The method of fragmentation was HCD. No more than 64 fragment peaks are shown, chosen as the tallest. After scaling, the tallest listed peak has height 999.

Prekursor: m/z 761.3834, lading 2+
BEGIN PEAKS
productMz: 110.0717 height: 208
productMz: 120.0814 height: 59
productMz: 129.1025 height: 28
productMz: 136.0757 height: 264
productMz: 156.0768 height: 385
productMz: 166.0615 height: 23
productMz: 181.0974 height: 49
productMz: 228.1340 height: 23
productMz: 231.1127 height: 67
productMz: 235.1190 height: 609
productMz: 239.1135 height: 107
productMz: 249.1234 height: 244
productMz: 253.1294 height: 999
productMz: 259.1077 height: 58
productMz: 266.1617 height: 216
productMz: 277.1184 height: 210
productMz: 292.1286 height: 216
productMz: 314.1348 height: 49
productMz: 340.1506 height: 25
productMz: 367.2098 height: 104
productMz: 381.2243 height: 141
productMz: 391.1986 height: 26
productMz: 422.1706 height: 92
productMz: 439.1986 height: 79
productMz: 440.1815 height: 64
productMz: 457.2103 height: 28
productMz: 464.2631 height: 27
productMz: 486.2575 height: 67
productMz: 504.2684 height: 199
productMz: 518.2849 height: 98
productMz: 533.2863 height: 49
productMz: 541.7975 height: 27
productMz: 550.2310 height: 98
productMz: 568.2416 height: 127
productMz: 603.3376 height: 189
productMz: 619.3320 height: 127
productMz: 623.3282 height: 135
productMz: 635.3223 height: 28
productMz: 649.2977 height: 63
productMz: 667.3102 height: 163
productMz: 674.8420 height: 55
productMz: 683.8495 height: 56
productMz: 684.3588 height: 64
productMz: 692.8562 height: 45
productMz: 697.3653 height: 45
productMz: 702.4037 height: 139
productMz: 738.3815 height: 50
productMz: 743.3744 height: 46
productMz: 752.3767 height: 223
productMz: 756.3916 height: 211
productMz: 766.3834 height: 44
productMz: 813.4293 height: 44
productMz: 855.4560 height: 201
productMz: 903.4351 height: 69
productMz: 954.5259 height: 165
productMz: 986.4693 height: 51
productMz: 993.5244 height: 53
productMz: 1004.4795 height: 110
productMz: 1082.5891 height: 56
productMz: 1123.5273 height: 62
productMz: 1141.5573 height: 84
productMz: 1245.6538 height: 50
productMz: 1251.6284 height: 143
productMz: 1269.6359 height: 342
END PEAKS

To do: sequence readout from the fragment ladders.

Precursor: m/z 761.3834; charge: 2+; neutral mass: 1520.752 Da.

Beginning at water plus a proton (19.018), read the y ions from the C-terminus:
y1 156.0768: +137.0590 = H
y2 253.1294: +97.0526 = P
y3 381.2243: +128.0949 = K
y4 518.2849: +137.0606 = H
y5 619.3320: +101.0471 = T
y6 756.3916: +137.0596 = H
y7 855.4560: +99.0644 = V
y8 954.5259: +99.0699 = V
y9 1082.5891: +128.0632 = Q
y10 1245.6538: +163.0647 = Y
From the end of the y ladder to the whole peptide (MH+): 276.11 = a gap that could be E + F

b ladder from the N-terminus, baseline proton = 1.007:
b2 277.1184: +276.1111 = a gap that could be E + F
b3 440.1815: +163.0631 = Y
b4 568.2416: +128.0601 = Q
b5 667.3102: +99.0686 = V
b6 766.3834: +99.0732 = V
b7 903.4351: +137.0517 = H
b8 1004.4795: +101.0444 = T
b10 1269.6359: +265.1564 = a gap that could be H + K
From the last b ion up to MH+ less water: 234.11 = a gap that could be A + Y, or F + S, or H + P

So far the sequence reads [gap 276.1111]YQVVHTHKPH, with masses in place of the unread parts.

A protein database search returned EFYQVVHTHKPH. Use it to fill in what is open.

276.1111 = EF (calculated 276.111)
The whole peptide comes to 1520.752 Da, against 1520.752 measured.

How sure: high
Ion assignments:
* 110.0717 = immonium H
* 120.0814 = immonium F
* 136.0757 = immonium Y
* 156.0768 = y1
* 228.1340 = int QV
* 235.1190 = y2-H2O
* 239.1135 = int HT
* 249.1234 = a2
* 253.1294 = y2
* 259.1077 = b2-H2O
* 266.1617 = int HK
* 277.1184 = b2
* 292.1286 = int YQ
* 367.2098 = int THK
* 381.2243 = y3
* 391.1986 = int YQV
* 422.1706 = b3-H2O
* 439.1986 = int FYQ
* 440.1815 = b3
* 464.2631 = int QVVH
* 504.2684 = int HTHK
* 518.2849 = y4
* 533.2863 = y9-NH3^2
* 541.7975 = y9^2
* 550.2310 = b4-H2O
* 568.2416 = b4
* 619.3320 = y5
* 623.3282 = y10^2
* 635.3223 = b10^2
* 649.2977 = b5-H2O
* 667.3102 = b5
* 674.8420 = b11-H2O^2
* 683.8495 = b11^2
* 738.3815 = y6-H2O
* 752.3767 = prec-H2O^2
* 756.3916 = y6
* 766.3834 = b6
* 855.4560 = y7
* 903.4351 = b7
* 954.5259 = y8
* 986.4693 = b8-H2O
* 1004.4795 = b8
* 1082.5891 = y9
* 1123.5273 = b9-H2O
* 1245.6538 = y10
* 1251.6284 = b10-H2O
* 1269.6359 = b10